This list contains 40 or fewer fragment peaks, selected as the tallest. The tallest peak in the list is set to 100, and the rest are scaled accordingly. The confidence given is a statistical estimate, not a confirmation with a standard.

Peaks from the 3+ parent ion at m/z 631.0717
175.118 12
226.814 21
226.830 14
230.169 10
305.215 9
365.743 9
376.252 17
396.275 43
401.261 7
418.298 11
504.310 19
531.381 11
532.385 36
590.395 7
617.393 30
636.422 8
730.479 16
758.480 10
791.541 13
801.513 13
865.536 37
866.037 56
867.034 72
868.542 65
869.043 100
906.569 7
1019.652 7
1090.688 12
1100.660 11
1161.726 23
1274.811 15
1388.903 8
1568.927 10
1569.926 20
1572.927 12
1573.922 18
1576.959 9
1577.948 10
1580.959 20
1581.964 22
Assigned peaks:
ion	m/z
y1	175.118
y4	791.541
y4^2	396.275
y5	906.569
y6	1019.652
y7	1090.688
y8	1161.726
y9	1274.811
y11^2	758.480
b1	376.252
b2	504.310
b3	617.393
b4	730.479
b5	801.513
b8	1100.660
y2-NH3	590.395
tag ion	305.215
Leading candidate: (+304.21)-AQLLAAIDALK(+304.21)R
Certainty: confident
Modified residues: a TMTpro tag on the N-terminus and a TMTpro tag on K11
Formula: C73[13C]14H153N19[15N]4O22
Precursor mass error: +1.1 ppm
Intensity explained: 31%
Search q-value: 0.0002

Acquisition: The proteins had been digested by trypsin. The mass spectrometer used for acquisition was Orbitrap Fusion Lumos.